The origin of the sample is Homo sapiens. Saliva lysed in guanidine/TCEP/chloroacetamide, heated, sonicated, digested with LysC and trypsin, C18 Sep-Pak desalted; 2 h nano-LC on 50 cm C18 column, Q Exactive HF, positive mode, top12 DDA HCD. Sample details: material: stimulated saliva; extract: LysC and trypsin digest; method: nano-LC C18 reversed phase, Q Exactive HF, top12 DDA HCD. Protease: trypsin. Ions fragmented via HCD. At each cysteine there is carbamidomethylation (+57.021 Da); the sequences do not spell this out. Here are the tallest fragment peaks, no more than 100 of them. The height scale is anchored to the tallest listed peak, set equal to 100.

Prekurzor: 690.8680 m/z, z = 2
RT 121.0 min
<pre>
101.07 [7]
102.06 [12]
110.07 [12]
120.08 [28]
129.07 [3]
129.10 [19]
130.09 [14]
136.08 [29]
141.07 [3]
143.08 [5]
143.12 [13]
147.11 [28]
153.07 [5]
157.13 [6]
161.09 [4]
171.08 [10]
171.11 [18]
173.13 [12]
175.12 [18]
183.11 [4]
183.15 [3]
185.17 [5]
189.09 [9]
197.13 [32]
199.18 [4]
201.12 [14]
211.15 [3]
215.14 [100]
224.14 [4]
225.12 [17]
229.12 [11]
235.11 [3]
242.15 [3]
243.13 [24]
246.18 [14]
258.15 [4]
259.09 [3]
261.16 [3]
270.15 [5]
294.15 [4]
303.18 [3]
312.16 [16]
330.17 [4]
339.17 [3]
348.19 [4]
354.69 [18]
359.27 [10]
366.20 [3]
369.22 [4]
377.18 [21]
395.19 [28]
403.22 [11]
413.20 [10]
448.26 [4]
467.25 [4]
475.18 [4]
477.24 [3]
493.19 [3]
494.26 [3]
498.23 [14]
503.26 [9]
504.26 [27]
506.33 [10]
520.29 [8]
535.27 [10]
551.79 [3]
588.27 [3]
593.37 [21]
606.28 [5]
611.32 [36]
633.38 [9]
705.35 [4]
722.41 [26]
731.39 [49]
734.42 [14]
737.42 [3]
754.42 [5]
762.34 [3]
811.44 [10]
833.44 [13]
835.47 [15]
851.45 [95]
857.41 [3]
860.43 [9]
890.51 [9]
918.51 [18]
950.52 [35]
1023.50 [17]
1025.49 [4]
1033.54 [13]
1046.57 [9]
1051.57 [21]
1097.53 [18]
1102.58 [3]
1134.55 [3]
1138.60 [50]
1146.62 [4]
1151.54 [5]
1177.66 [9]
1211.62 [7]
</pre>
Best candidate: ELSTVQ(deam)ESFLVK
Match probability: 99%
Modified residues: deamidation on Q6 | Calculated mass: 1379.7184 Da | Precursor error: +2.2 ppm | Bonds covered: 10 of 11 | Organism: Homo sapiens | Observed mass: 1379.721 Da | Order taken from the database: E1-L2
Fragment annotation: y1 +K at 147.11 | y2 +V at 246.18 | y3 +L at 359.27 | y4 +F at 506.33 | y5 +S at 593.37 | y6 +E at 722.41 | y7 +Q(deam) at 851.45 | y8 +V at 950.52 | y9 +T at 1051.57 | y10 +S at 1138.60 | b2 +EL at 243.13 | b3 +S at 330.17 | y1-H2O at 129.10 | y1-NH3 at 130.09 | y7-H2O at 833.44 | y8-NH3(2+) at 467.25 | b2-H2O at 225.12 | b3-H2O at 312.16 | b4-H2O at 413.20 | a1 at 102.06 | a2 at 215.14 | internal-ST-CO at 161.09 | internal-ST-H2O at 171.08 | internal-LS-CO at 173.13 | internal-LS-H2O at 183.11 | internal-ST at 189.09 | internal-LS at 201.12 | internal-VQ(deam) at 229.12 | internal-SF at 235.11 | internal-Q(deam)E at 259.09 | internal-FL at 261.16 | internal-SFL at 348.19 | internal-ESFL at 477.24 | internal-Q(deam)ESF at 493.19 | imm. F at 120.08